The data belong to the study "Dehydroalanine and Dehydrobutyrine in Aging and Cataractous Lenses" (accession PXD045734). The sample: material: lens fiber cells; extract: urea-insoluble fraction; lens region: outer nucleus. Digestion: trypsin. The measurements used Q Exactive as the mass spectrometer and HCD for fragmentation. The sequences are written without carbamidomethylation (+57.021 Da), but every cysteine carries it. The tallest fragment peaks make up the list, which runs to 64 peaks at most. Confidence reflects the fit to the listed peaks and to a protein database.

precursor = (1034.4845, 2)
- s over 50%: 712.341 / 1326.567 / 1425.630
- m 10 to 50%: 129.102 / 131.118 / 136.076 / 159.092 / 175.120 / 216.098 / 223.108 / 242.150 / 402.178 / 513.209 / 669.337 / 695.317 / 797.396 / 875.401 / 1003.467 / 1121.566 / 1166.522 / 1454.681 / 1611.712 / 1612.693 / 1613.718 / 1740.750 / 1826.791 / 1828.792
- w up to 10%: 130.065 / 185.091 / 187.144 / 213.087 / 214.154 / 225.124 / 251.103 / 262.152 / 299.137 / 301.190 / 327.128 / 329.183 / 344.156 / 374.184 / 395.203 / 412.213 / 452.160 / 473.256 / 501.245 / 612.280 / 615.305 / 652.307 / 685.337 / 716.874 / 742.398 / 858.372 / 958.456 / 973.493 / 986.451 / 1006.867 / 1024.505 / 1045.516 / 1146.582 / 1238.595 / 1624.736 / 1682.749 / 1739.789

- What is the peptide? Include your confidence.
  #1 IQSGAWVCYQYPGYRGY (prob. 99%)

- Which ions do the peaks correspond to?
  395.203 = y3, 712.341 = y6, 875.401 = y7, 1003.467 = y8, 1166.522 = y9, 1326.567 = y10, 1425.630 = y11, 1611.712 = y12, 1682.749 = y13, 1739.789 = y14, 1826.791 = y15, 242.150 = b2, 329.183 = b3, 742.398 = b7, 695.317 = y6-NH3, 858.372 = y7-NH3, 986.451 = y8-NH3, 225.124 = b2-NH3, 214.154 = a2, 301.190 = a3, 216.098 = QS internal, 344.156 = QSGA internal, 402.178 = SGAW internal, 452.160 = CYQ internal, 136.076 = immonium Y, 159.092 = immonium W